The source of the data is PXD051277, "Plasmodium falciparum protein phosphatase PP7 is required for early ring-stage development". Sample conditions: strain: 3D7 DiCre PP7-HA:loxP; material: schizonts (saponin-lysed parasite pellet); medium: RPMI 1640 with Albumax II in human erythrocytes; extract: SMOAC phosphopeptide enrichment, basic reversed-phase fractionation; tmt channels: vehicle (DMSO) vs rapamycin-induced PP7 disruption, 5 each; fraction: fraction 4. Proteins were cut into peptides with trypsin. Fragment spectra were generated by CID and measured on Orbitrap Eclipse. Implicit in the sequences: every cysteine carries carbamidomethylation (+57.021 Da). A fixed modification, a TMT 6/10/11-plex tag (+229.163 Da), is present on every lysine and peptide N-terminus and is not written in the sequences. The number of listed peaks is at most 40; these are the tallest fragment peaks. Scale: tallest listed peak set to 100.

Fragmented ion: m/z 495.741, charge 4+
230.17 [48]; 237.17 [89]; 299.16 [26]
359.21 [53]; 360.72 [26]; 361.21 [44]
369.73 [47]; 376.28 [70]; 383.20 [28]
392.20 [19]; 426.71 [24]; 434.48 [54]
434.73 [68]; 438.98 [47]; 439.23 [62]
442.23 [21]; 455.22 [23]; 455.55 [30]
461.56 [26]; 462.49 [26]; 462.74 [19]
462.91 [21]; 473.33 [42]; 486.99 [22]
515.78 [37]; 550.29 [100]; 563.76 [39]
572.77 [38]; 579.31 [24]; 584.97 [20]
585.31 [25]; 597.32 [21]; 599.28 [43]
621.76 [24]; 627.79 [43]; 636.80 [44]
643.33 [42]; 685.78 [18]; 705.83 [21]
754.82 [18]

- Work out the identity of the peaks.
  intact tag at 230.17; y2++ at 237.17; b3++ at 299.16; b1 at 359.21; y4-NH3++ at 361.21; y4++ at 369.73; y1 at 376.28; b4-H2O++ at 383.20; b4++ at 392.20; b5-H3PO4++ at 426.71; y2 at 473.33; y6++ at 515.78; y7-H3PO4++ at 550.29; b7-H3PO4++ at 572.77; b3-H2O at 579.31; b3 at 597.32; y7++ at 599.28; b7++ at 621.76; b8-H3PO4++ at 636.80; y8-H3PO4++ at 643.33; b8++ at 685.78

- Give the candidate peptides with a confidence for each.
  EHTWS[+79.9663]YEQHPK
Est. probability: 99%

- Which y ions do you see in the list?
  y1, y2, y4, y6 and y7.

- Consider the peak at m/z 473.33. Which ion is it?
  mz=473.33; ion=y2; description=the last 2 residues (PK), charge 1+

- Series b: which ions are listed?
  b1, b3, b4, b7 and b8.

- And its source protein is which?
  U3 small nucleolar RNA-associated protein 4, putative (PF3D7_1333600, Q8IDZ2), residues 1255 to 1265.